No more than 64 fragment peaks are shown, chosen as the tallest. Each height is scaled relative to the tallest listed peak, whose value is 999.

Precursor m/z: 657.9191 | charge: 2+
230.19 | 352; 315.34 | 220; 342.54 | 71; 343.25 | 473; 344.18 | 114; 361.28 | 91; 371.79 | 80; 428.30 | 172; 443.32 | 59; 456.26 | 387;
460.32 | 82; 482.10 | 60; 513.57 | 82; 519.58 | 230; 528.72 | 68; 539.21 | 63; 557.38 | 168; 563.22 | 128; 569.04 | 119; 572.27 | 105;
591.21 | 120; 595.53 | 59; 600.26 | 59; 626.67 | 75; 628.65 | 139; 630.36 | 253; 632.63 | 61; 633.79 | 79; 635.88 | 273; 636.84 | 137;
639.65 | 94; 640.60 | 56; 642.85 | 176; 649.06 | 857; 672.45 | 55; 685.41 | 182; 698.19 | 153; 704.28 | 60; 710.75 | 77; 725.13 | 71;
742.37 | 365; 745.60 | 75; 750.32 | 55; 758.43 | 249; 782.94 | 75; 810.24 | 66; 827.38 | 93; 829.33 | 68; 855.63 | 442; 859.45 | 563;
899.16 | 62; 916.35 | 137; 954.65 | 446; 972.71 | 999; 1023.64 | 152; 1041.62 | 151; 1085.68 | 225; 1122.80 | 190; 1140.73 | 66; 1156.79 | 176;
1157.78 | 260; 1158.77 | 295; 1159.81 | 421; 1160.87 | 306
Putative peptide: [TMT6plex]-LLTQGLVSVR
How sure: 99%
Mods: a TMT 6/10/11-plex tag on the N-terminus; Monoisotopic mass: 1313.8234 Da; Precursor error: +0.2 ppm; Matched intensity: 51%; Bonds covered: 9 of 9; Species: Paratrimastix pyriformis; Neutral mass: 1313.824 Da
Explained peaks:
y3	361.28
y4	460.32
y6	630.36
y7	758.43
y8	859.45
y9	972.71
b1	343.25
b2	456.26
b3	557.38
b4	685.41
b5	742.37
b6	855.63
b7	954.65
b8	1041.62
b9	1140.73
y4-NH3	443.32
b3-H2O	539.21
b8-H2O	1023.64
a2	428.30
p-H2O^2	649.06

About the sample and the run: Sampled organism(s): Paratrimastix pyriformis. The sample: material: cells; tmt channels: differential centrifugation subcellular fractions (LOPIT). The peptides result from digestion with trypsin. Fragmentation: CID; instrument: Orbitrap Fusion. MS2 resolution: low (0.5 m/z tolerance).